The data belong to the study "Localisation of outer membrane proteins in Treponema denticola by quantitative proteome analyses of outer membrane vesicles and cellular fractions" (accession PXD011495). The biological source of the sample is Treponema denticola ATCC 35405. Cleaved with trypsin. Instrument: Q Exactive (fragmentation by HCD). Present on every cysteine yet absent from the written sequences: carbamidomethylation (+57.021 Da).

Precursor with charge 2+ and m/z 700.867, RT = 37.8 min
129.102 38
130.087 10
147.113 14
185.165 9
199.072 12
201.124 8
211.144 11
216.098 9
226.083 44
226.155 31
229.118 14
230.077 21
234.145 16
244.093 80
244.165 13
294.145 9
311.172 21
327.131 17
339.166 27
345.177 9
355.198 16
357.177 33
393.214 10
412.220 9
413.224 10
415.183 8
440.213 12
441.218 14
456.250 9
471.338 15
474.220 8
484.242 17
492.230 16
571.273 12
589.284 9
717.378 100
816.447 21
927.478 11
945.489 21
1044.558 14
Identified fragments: y1+ at 147.113; y2+ at 234.145; y4+ at 492.230; y6+ at 717.378; y7+ at 816.447; y8+ at 945.489; y9+ at 1044.558; b2+ at 244.093; b3+ at 357.177; b4+ at 456.250; y1-H2O+ at 129.102; y1-NH3+ at 130.087; y3-H2O+ at 345.177; y4-H2O+ at 474.220; y8-H2O+ at 927.478; b2-H2O+ at 226.083; b3-H2O+ at 339.166; a2+ at 216.098; int VE-CO at 201.124; int PK at 226.155; int VE at 229.118; int PKE at 355.198; int PKEE at 484.242; int PKEES at 571.273
Peptide: ENLVEVPKEESK
Assignment confidence: 99%
Molecular formula: C60H101N15O23; Explained intensity: 74%; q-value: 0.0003; Source protein: Uncharacterized protein (TDE_0890, Q73PA9); Taxon: Treponema denticola